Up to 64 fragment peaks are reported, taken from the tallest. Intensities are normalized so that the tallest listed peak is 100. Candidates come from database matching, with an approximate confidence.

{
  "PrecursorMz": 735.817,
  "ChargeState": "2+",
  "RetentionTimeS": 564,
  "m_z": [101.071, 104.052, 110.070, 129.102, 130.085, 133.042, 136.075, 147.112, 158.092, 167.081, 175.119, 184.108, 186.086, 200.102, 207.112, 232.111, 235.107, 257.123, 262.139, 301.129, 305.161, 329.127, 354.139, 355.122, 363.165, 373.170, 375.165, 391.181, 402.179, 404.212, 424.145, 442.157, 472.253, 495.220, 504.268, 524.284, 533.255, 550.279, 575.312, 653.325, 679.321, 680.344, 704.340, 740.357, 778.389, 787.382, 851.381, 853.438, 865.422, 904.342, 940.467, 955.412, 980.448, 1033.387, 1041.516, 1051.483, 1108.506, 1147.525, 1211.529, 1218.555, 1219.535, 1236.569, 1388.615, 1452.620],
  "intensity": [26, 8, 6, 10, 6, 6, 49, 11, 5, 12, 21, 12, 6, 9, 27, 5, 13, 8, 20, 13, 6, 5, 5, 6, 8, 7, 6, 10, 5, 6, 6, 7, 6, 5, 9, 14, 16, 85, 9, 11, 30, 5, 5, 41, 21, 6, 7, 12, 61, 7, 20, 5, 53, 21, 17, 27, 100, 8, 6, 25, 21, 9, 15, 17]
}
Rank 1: QMSC[Carbamidomethyl]LM[Oxidation]EALEDK [90%]
Elemental formula: C58H99N15O23S3 | Theoretical neutral mass: 1469.6200 Da | Intensity explained: 16% | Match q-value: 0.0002 | Neutral mass: 1469.619 Da | Order not shown by the fragments: Q1-M2, S3-L5
Annotation: a1 101.071; imm. M 104.052; y1-H2O 129.102; y1-NH3 130.085; imm. C(cam) 133.042; y1 147.112; a2 232.111; y2 262.139; b3-H2O 329.127; y3-H2O 373.170; y3 391.181; y4 504.268; y5 575.312; y6 704.340; y7-CH4SO 787.382; y7 851.381; y10-CH4SO 1147.525; y10 1211.529
Further peaks fit a co-eluting peptide: YAQGADSVEPMFR [z=2] - y1 175.119; b2 235.107; b3 363.165; y4 550.279; y5 679.321; y6 778.389; y7 865.422; y8 980.448; y9 1051.483; y10 1108.506; y11 1236.569

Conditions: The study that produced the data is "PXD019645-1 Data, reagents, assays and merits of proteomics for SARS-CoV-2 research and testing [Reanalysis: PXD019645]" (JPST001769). For digestion, trypsin was used. MS instrument: Orbitrap Fusion Lumos.